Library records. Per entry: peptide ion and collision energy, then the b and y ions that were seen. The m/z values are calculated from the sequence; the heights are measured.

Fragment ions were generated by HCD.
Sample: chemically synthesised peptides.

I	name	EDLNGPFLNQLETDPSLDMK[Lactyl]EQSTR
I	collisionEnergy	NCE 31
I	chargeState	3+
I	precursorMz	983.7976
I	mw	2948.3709
Mass, I, ion
175.1190, 41, y_1
245.0768, 38, b_2
276.1666, 25, y_2
358.1609, 20, b_3
363.1987, 26, y_3
410.7116, 7, y_6++
472.2038, 30, b_4
476.2318, 11, y_7++
491.2572, 60, y_4
529.2253, 14, b_5
620.2998, 59, y_5
626.2780, 20, b_6
682.3297, 79, y_11++
773.3464, 18, b_7
820.4159, 64, y_6
886.4305, 20, b_8
911.4304, 2, y_15++
951.4564, 40, y_7
975.4597, 6, y_16++
1000.4734, 2, b_9
1066.4834, 100, y_8
1128.5320, 21, b_10
1162.5574, 6, y_19++
1179.5674, 15, y_9
1266.5995, 13, y_10
1363.6522, 85, y_11
1478.6792, 35, y_12
1579.7268, 22, y_13
1708.7694, 4, y_14

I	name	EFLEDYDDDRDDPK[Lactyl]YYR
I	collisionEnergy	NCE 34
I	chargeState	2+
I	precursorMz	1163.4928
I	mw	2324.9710
Mass, I, ion
175.1190, 12, y_1
277.1183, 7, b_2
338.1823, 4, y_2
390.2024, 2, b_3
501.2456, 3, y_3
592.7884, 10, y_8++
650.3018, 16, y_9++
707.8153, 12, y_10++
798.4145, 100, y_5
846.8605, 11, y_12++
904.3739, 4, y_13++
913.4414, 6, y_6
1098.9714, 2, y_16++
1413.5441, 7, b_11
1528.5710, 32, b_12

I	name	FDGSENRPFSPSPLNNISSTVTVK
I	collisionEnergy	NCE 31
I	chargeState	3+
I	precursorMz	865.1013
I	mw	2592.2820
Mass, I, ion
147.1128, 32, y_1
246.1812, 31, y_2
263.1026, 46, b_2
347.2289, 18, y_3
446.2973, 32, y_4
547.3450, 24, y_5
634.3770, 46, y_6
636.8615, 46, y_12++
650.2416, 13, b_6
680.3776, 17, y_13++
721.4091, 100, y_7
728.9039, 15, y_14++
806.3428, 28, b_7
834.4931, 17, y_8
894.4805, 6, y_17++
948.5360, 41, y_9
1029.5526, 20, y_19++
1050.4640, 9, b_9
1062.5790, 73, y_10
1137.4960, 34, b_10
1166.1006, 8, y_22++
1223.6140, 17, y_23++
1234.5487, 29, b_11
1272.7158, 10, y_12
1321.5808, 32, b_12
1456.8005, 3, y_14

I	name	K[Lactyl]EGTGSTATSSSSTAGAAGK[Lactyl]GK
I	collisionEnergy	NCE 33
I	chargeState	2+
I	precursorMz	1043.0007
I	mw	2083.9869
Mass, I, ion
147.1128, 15, y_1
204.1343, 32, y_2
330.1660, 66, b_2
387.1874, 38, b_3
404.2504, 32, y_3
461.2718, 88, y_4
532.3090, 100, y_5
603.3461, 32, y_6
660.3675, 56, y_7
731.4046, 45, y_8
832.4523, 40, y_9
919.4843, 51, y_10
1006.5164, 60, y_11
1093.5483, 56, y_12
1180.5804, 99, y_13
1281.6281, 89, y_14
1352.6652, 39, y_15
1453.7129, 52, y_16
1597.7664, 43, y_18
1755.8356, 20, y_20

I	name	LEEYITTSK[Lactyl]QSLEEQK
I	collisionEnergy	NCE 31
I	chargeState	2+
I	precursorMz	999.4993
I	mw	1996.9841
Mass, I, ion
147.1128, 12, y_1
243.1339, 80, b_2
275.1714, 12, y_2
372.1765, 90, b_3
404.2140, 15, y_3
533.2566, 36, y_4
535.2399, 70, b_4
646.3406, 16, y_5
648.3239, 15, b_5
676.8326, 1, b_11++
733.3727, 41, y_6
733.3747, 41, b_12++
749.3716, 10, b_6
850.4193, 1, b_7
861.4312, 23, y_7
878.4360, 1, y_14++
1061.5474, 18, y_8
1137.5674, 1, b_9
1148.5793, 51, y_9
1249.6271, 40, y_10
1350.6747, 100, y_11
1352.6580, 18, b_11
1463.7588, 31, y_12
1594.7847, 1, b_13
1626.8221, 6, y_13
1755.8647, 1, y_14

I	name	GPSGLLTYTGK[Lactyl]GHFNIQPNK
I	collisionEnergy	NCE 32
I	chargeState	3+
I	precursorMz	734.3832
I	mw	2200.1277
Mass, I, ion
131.0815, 2, y_2++
147.1128, 41, y_1
155.0815, 52, b_2
242.1135, 10, b_3
261.1557, 15, y_2
299.1350, 16, b_4
358.2085, 100, y_3
412.2191, 13, b_5
486.2671, 1, y_4
525.3031, 5, b_6
574.3033, 3, b_11++
599.3511, 8, y_5
626.3508, 2, b_7
627.8331, 6, y_10++
656.3439, 14, y_11++
671.3435, 12, b_13++
706.8677, 28, y_12++
713.3940, 13, y_6
788.3994, 24, y_13++
801.8992, 2, b_15++
838.9232, 19, y_14++
860.4625, 13, y_7
890.4618, 1, b_9
895.4652, 52, y_15++
947.4833, 3, b_10
980.5180, 20, y_17++
997.5214, 10, y_8
1024.0339, 8, y_18++
1054.5428, 27, y_9
1147.5994, 7, b_11
1204.6208, 3, b_12
1254.6589, 14, y_10
1311.6804, 6, y_11
1412.7280, 5, y_12
1602.7911, 3, b_15
1789.9232, 2, y_15

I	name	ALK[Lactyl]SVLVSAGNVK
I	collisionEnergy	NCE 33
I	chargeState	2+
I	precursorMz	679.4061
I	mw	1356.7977
Mass, I, ion
147.1128, 10, y_1
185.1284, 16, b_2
246.1812, 7, y_2
360.2242, 8, y_3
385.2445, 50, b_3
417.2456, 24, y_4
472.2766, 7, b_4
488.2827, 20, y_5
571.3450, 3, b_5
575.3148, 70, y_6
587.3455, 3, y_11++
674.3832, 53, y_7
684.4291, 2, b_6
787.4672, 78, y_8
886.5356, 36, y_9
973.5677, 100, y_10
1173.6837, 26, y_11

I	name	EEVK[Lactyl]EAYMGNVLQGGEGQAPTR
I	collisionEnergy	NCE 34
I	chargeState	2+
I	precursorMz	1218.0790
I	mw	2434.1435
Mass, I, ion
175.1190, 35, y_1
259.0925, 26, b_2
358.1609, 11, b_3
373.2194, 55, y_3
444.2565, 30, y_4
558.2770, 13, b_4
572.3151, 6, y_5
629.3365, 41, y_6
687.3196, 7, b_5
758.3567, 20, b_6
815.4006, 20, y_8
872.4221, 89, y_9
921.4200, 11, b_7
939.4442, 4, y_18++
1000.4807, 56, y_10
1052.4604, 5, b_8
1113.5647, 84, y_11
1212.6332, 23, y_12
1326.6760, 20, y_13
1383.6975, 100, y_14
1514.7380, 60, y_15
1677.7788, 36, b_15
1677.8013, 36, y_16
1748.8385, 25, y_17
1877.8810, 15, y_18

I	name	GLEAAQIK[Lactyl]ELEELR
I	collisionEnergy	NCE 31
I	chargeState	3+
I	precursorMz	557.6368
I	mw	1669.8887
Mass, I, ion
171.1128, 55, b_2
175.1190, 86, y_1
209.1264, 7, y_3++
288.2030, 34, y_2
300.1554, 65, b_3
330.1898, 6, y_5++
371.1925, 11, b_4
394.7111, 8, y_6++
417.2456, 22, y_3
442.2296, 26, b_5
494.7691, 19, y_7++
546.2882, 67, y_4
551.3112, 9, y_8++
563.3112, 1, b_10++
570.2882, 14, b_6
659.3723, 55, y_5
683.3723, 14, b_7
788.4149, 100, y_6
807.4409, 8, y_13++
883.4883, 7, b_8
988.5309, 33, y_7
1101.6150, 19, y_8
1229.6736, 1, y_9

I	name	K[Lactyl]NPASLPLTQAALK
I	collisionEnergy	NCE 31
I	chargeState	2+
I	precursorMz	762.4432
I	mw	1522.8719
Mass, I, ion
147.1128, 28, y_1
260.1969, 23, y_2
315.1663, 100, b_2
331.2340, 3, y_3
402.2711, 1, y_4
412.2191, 5, b_3
421.2607, 1, y_8++
447.2582, 16, b_8++
483.2562, 8, b_4
497.7820, 3, b_9++
530.3297, 2, y_5
561.8113, 3, b_10++
570.2882, 6, b_5
597.3299, 12, b_11++
605.3637, 20, y_12++
631.3774, 8, y_6
683.3723, 3, b_6
780.4250, 2, b_7
841.5142, 70, y_8
954.5983, 10, y_9
994.5568, 1, b_9
1041.6302, 18, y_10
1112.6674, 3, y_11
1209.7201, 41, y_12
1323.7631, 2, y_13

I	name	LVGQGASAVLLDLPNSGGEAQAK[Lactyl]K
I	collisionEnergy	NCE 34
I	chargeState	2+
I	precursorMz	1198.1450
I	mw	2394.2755
Mass, I, ion
147.1128, 5, y_1
213.1598, 16, b_2
347.2289, 15, y_2
418.2660, 16, y_3
546.3246, 7, y_4
613.3304, 3, b_7
617.3617, 17, y_5
684.3675, 12, b_8
746.4043, 5, y_6
783.4359, 6, b_9
803.4258, 7, y_7
860.4472, 12, y_8
896.5200, 5, b_10
947.4792, 14, y_9
1061.5222, 5, y_10
1158.5750, 100, y_11
1271.6591, 28, y_12
1386.6859, 18, y_13
1499.7700, 23, y_14
1612.8541, 21, y_15
1711.9225, 6, y_16
1869.9916, 5, y_18

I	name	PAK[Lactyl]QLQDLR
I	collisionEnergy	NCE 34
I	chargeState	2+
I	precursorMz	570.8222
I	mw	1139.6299
Mass, I, ion
169.0972, 39, b_2
175.1190, 100, y_1
288.2030, 56, y_2
369.2133, 18, b_3
403.2299, 6, y_3
486.7773, 4, y_7++
497.2718, 11, b_4
531.2885, 11, y_4
610.3559, 5, b_5
644.3726, 24, y_5
772.4312, 30, y_6
853.4414, 7, b_7
972.5472, 39, y_7
1043.5844, 37, y_8

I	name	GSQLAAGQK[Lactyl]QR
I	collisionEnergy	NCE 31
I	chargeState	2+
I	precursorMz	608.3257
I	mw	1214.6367
Mass, I, ion
145.0608, 8, b_2
175.1190, 16, y_1
273.1194, 44, b_3
303.1775, 10, y_2
344.6905, 2, y_5++
380.2090, 2, y_6++
386.2034, 16, b_4
415.7276, 1, y_7++
457.2405, 12, b_5
472.2696, 1, y_8++
503.2936, 13, y_3
528.2776, 7, b_6
536.2989, 1, y_9++
585.2991, 2, b_7
631.3522, 10, y_4
688.3737, 70, y_5
713.3577, 1, b_8
759.4108, 100, y_6
830.4479, 99, y_7
913.4738, 1, b_9
943.5320, 37, y_8
1041.5323, 1, b_10
1071.5906, 1, y_9

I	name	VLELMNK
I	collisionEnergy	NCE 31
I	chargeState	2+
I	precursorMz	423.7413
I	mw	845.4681
Mass, I, ion
147.1128, 10, y_1
213.1598, 48, b_2
261.1557, 42, y_2
342.2024, 8, b_3
392.1962, 30, y_3
455.2864, 1, b_4
505.2803, 30, y_4
634.3229, 100, y_5
747.4069, 43, y_6